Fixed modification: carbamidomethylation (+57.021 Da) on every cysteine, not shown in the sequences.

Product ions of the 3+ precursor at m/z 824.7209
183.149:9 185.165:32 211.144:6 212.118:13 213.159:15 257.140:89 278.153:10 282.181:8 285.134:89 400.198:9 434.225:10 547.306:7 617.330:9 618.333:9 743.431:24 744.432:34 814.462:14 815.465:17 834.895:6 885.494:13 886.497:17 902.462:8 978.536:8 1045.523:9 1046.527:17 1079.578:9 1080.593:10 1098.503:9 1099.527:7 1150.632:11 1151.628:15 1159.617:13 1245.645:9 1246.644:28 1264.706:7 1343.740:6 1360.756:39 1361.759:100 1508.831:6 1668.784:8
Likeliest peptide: VIIDSEM[Oxidation]PLTDREYCNLEMK (60%)
Explained peaks:
185.165 → a2
213.159 → b2
278.153 → y2
1668.784 → y13
834.895 → y13^2+

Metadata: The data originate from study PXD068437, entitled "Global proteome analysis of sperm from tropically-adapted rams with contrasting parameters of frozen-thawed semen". Sample origin: Ovis aries. Sample details: strain: hair sheep. Proteins were digested with trypsin. The data come from Q Exactive Plus.